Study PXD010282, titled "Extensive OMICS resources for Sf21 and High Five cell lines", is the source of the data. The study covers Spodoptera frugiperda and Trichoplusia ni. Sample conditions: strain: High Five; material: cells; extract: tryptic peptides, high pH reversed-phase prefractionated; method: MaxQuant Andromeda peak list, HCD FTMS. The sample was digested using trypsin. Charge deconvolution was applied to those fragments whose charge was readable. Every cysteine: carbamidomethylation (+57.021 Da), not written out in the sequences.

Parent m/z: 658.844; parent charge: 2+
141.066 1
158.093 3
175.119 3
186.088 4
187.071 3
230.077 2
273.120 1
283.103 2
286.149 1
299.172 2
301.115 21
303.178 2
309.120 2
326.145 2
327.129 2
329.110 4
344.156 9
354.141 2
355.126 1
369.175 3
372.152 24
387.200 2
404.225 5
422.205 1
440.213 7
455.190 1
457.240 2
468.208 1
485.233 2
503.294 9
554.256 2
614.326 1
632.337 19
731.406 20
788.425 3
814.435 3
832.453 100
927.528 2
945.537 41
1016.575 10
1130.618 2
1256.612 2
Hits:
1. ADNAITVEVTQR, near certain
Matched intensity: 91%
Backbone bonds with an ion: 10 of 11
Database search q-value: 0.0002
Protein match: E3 SUMO-protein ligase RanBP2-like (LOC113492734, A0A7E5VD10)
Residues: 2725-2736
Organism: Trichoplusia ni
Residues whose order the peaks leave open: A1-D2
Peak identities: 832.453 [y7], 945.537 [y8], 372.152 [b4], 301.115 [b3], 731.406 [y6], 632.337 [y5], 1016.575 [y9], 344.156 [a4], 503.294 [y4], 404.225 [y3], 186.088 [internal NA], 175.119 [y1], 187.071 [b2], 814.435 [y7-H2O], 158.093 [y1-NH3], 299.172 [internal NAI], 387.200 [y3-NH3], 927.528 [y8-H2O], 230.077 [internal DN], 354.141 [b4-H2O], 457.240 [a5], 1130.618 [y10], 283.103 [b3-H2O], 485.233 [b5], 303.178 [y2], 273.120 [a3], 355.126 [b4-NH3], 614.326 [y5-H2O], 286.149 [y2-NH3], 468.208 [b5-NH3]